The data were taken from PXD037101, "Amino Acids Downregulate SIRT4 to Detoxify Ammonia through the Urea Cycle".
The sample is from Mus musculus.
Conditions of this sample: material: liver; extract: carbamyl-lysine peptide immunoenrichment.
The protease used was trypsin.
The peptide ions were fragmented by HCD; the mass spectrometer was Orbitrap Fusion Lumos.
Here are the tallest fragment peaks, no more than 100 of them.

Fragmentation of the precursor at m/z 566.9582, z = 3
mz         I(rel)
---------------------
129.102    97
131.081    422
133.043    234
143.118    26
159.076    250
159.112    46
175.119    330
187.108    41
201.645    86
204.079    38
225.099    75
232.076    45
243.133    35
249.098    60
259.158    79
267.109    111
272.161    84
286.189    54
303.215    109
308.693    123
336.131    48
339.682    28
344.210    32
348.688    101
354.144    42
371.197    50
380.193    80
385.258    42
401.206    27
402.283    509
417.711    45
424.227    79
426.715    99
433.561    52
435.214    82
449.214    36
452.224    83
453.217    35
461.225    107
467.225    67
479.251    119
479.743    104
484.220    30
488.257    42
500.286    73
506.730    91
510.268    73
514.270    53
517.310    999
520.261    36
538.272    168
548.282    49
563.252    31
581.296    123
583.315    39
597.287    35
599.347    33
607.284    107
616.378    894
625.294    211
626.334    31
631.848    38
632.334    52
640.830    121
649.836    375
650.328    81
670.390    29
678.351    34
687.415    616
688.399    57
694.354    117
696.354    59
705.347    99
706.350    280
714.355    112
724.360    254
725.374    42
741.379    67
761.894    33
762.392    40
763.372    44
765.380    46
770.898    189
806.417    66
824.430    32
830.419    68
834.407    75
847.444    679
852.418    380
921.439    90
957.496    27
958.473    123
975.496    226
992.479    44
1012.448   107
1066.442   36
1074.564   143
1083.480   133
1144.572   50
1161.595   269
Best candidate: SALEHSVQC(cam)AVDVKR (0.99)
Explained intensity: 84%
Cleavages seen: 14 of 14
Protein match: Catalase (Cat, P24270)
Location: 417-431
Species: Mus musculus
Observed mass: 1697.853 Da
Order not fixed by the main ion series: none
Identified fragments: y1 at 175.119, y2 at 303.215, y3 at 402.283, y3++ at 201.645, y4 at 517.310, y4++ at 259.158, y5 at 616.378, y5++ at 308.693, y6 at 687.415, y6++ at 344.210, y7 at 847.444, y7++ at 424.227, y8 at 975.496, y8++ at 488.257, y9 at 1074.564, y10 at 1161.595, y11++ at 649.836, y12++ at 714.355, y13++ at 770.898, y13+++ at 514.270, y14++ at 806.417, b2 at 159.076, b3 at 272.161, b4 at 401.206, b6 at 625.294, b7 at 724.360, b8 at 852.418, b8++ at 426.715, b9 at 1012.448, b9++ at 506.730, b10 at 1083.480, y2-NH3 at 286.189, y3-NH3 at 385.258, y4-NH3 at 500.286, y5-NH3 at 599.347, y6-NH3 at 670.390, y7-NH3 at 830.419, y8-H2O at 957.496, y8-NH3 at 958.473, y8-H2O++ at 479.251, y8-NH3++ at 479.743, y10-NH3 at 1144.572, y11-H2O++ at 640.830, y12-H2O++ at 705.347, y13-H2O++ at 761.894, y13-NH3++ at 762.392, b6-H2O at 607.284, b7-H2O at 706.350, b8-H2O at 834.407, b8-H2O++ at 417.711, a2 at 131.081, a8 at 824.430, internal SV-CO at 159.112, internal SV at 187.108, internal C(cam)A-CO at 204.079, internal HS at 225.099, internal C(cam)A at 232.076, internal LE at 243.133, internal EH-H2O at 249.098, internal EH at 267.109, internal EHS-H2O at 336.131, internal EHS at 354.144, internal LEH at 380.193, internal HSVQ at 452.224, internal LEHS at 467.225, immonium C(cam) at 133.043